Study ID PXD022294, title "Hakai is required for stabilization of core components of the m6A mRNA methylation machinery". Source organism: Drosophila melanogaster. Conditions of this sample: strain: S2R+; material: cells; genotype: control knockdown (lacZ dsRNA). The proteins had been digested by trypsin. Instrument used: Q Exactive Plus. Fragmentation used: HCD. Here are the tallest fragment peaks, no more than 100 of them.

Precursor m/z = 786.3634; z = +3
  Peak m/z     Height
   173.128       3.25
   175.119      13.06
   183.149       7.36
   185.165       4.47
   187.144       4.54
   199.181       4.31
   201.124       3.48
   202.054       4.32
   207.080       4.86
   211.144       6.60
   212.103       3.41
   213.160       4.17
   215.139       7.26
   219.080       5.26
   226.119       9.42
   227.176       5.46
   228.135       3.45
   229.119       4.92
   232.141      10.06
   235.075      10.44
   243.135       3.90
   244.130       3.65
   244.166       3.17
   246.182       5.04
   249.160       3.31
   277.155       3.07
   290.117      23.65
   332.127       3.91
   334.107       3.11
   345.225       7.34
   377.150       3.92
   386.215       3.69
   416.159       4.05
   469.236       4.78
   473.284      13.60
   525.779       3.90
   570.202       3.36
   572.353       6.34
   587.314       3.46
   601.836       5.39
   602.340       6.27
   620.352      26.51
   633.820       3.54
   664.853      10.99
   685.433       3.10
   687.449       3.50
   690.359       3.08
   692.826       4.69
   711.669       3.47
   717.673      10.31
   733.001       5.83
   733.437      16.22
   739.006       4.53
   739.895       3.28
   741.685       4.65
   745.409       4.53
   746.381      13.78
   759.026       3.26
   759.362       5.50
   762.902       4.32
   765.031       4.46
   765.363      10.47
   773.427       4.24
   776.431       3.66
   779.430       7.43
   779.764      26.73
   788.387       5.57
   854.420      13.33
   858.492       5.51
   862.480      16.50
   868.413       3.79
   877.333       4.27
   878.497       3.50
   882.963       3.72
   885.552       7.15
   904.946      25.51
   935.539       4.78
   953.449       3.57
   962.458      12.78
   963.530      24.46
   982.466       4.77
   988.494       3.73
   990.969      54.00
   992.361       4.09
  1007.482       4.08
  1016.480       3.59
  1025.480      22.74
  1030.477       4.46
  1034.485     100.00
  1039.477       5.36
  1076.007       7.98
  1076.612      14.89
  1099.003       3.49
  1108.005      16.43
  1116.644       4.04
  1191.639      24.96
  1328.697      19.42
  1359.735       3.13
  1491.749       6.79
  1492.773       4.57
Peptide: AAM[Oxidation]SGDTSEYHDLTELFQLGR [very strong]
PTMs: oxidation on M3
Precursor mass error: +1.8 ppm
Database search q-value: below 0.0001
Protein match: rRNA biogenesis protein RRP5 (Rrp5, Q9VC94)
Position in protein: 116-136
Observed mass: 2356.068 Da
Residues whose order the peaks leave open: S8-E9
Peak identities: y1 (175.119), int(LT-28) (187.144), int(DL-28) (201.124), int(M[Oxidation]S-28) (207.080), int(LT) (215.139), int(AM[Oxidation]) (219.080), b3-64 (226.119), int(DL) (229.119), y2 (232.141), int(M[Oxidation]S) (235.075), int(EL) (243.135), b3 (290.117), y3 (345.225), b4 (377.150), b5-18 (416.159), y4 (473.284), y10-18(2+) (587.314), y5 (620.352), y11(2+) (664.853), y6 (733.437), y19(3+) (739.006), y12(2+) (746.381), p-64(3+) (765.031), p-64(3+) iso1 (765.363), y14(2+) (854.420), y7 (862.480), y15(2+) (904.946), y16-18(2+) (953.449), y16(2+) (962.458), y8 (963.530), y17-17(2+) (982.466), y17(2+) (990.969), y18-18(2+) (1025.480), y18(2+) (1034.485), y19-64(2+) (1076.007), y9 (1076.612), y19-18(2+) (1099.003), y19(2+) (1108.005), y10 (1191.639), y11 (1328.697), y12 (1491.749)